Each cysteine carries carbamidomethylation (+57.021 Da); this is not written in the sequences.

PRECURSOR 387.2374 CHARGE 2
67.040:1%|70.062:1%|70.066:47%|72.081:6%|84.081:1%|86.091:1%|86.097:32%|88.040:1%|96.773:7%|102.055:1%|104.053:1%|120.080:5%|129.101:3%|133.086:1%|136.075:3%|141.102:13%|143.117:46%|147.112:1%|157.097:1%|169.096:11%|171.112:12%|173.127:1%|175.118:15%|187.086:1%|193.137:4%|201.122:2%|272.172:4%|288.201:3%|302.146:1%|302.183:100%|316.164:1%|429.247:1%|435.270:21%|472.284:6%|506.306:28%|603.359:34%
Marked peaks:
175.118 → y1
288.201 → y2
435.270 → y3
506.306 → y4
603.359 → y5
302.183 → y5²⁺
171.112 → b2
143.117 → a2
141.102 → internal-PA-CO
169.096 → internal-PA
316.164 → internal-PAF
429.247 → internal-LPAF
70.066 → imm(P)
86.097 → imm(L/I)
120.080 → imm(F)
Peptide call: GLPAFLR
P(correct): 98%
Competing matches: n/a
Mods: none; Molecular formula: C37H60N10O8; Calculated monoisotopic mass: 772.4596 Da; Error: +0.9 ppm; Explained intensity: 88%; Measured neutral mass: 772.460 Da; Residues whose order the peaks leave open: G1-L2

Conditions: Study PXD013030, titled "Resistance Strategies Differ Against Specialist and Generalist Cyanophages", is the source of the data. Conditions of this sample: organism: Synechococcus; treatment: cyanophage infection. Enzyme: trypsin. Measured on Q Exactive (HCD).